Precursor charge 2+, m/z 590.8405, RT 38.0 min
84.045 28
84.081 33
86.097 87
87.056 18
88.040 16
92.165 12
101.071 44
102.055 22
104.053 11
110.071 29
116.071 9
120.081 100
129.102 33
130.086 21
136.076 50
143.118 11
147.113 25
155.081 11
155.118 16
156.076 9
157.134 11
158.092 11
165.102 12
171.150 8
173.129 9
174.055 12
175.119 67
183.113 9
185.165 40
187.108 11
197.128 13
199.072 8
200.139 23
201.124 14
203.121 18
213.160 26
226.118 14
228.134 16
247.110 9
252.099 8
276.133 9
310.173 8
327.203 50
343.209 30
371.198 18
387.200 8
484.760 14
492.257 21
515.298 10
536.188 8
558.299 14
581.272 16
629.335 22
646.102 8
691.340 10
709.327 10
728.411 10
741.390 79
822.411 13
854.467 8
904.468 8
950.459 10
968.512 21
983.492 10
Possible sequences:
* VLNLPEKPDR (almost certain, 99%)
Calculated monoisotopic mass: 1179.6612 Da | Error: +4.5 ppm | Backbone bonds with an ion: 6 of 9 | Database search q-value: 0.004 | Protein: Kelch repeat and BTB domain-containing protein 11 (Kbtbd11, Q8BNW9) | Location: 618-627 | Organism: Mus musculus | Measured neutral mass: 1179.666 Da | Residues whose order the peaks leave open: V1-L2, P5-E6, P8-D9
Interpreted peaks: 84.045 is immonium E-H2O | 84.081 is immonium K-NH3 | 86.097 is immonium L/I | 87.056 is immonium N | 88.040 is immonium D | 102.055 is immonium E | 158.092 is y1-NH3+ | 175.119 is y1+ | 185.165 is a2+ | 213.160 is b2+ | 310.173 is b3-NH3+ | 327.203 is b3+ | 371.198 is y6++ | 387.200 is y3+ | 484.760 is y8++ | 515.298 is y4+ | 741.390 is y6+ | 854.467 is y7+ | 968.512 is y8+

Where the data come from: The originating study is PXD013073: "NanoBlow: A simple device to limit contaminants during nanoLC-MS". Sample: Mus musculus. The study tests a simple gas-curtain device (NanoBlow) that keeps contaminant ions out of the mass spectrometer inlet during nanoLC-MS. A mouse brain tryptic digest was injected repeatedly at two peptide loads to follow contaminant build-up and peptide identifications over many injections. The sample: material: brain tryptic digest; dose: 100 ng peptide injected. Digested with trypsin. Precursors were fragmented using HCD; instrument: Q Exactive.